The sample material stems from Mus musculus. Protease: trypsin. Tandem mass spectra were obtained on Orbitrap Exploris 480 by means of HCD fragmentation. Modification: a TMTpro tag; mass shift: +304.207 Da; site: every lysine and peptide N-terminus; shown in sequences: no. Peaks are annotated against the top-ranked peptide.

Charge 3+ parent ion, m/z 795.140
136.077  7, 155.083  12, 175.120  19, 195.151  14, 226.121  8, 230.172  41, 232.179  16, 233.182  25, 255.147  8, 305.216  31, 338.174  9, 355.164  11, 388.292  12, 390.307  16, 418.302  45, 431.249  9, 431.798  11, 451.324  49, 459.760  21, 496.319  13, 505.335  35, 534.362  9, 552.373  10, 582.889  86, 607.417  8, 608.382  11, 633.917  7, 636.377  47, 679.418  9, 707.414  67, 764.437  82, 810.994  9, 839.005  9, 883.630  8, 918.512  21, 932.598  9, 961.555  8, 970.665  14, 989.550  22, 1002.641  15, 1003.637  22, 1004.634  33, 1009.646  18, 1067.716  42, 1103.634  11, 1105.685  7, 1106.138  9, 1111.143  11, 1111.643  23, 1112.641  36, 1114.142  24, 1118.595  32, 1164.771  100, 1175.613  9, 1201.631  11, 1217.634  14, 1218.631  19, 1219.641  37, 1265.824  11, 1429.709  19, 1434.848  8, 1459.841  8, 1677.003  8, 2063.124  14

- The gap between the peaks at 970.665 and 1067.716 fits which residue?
  That is a gap of 97.051, so it matches proline (P) (residue mass 97.053).

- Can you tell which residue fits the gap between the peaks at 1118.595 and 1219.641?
  The residue matching the gap of 101.046 is threonine (T), residue mass 101.048.

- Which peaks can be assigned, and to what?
  y5 (1164.771), y5++ (582.889), b5 (764.437), b4 (707.414), y1 (451.324), b3 (636.377), b1 (418.302), y4 (1067.716), b10 (1219.641), b2 (505.335), b9 (1118.595), tag ion (305.216), b8 (989.550), b7 (918.512), a1 (390.307), y3 (970.665), internal-GP (155.083), a3 (608.382), internal-PGAE (355.164), y6 (1265.824), b10-H2O (1201.631), a4 (679.418), y11++ (839.005), y4++ (534.362), y2 (883.630), internal-AGP (226.121), y11 (1677.003), a8 (961.555)

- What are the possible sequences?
  LSMAGPGAETPPSKK, very strong

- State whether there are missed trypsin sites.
  Uncut after K14; total 1.

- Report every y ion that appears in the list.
  y1, y2, y3, y4, y5, y6 and y11.

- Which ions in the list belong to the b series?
  b1, b2, b3, b4, b5, b7, b8, b9 and b10.

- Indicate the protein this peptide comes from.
  Neuronal tyrosine-phosphorylated phosphoinositide-3-kinase adapter 1 (Nyap1, Q6PFX7), residues 123 to 137.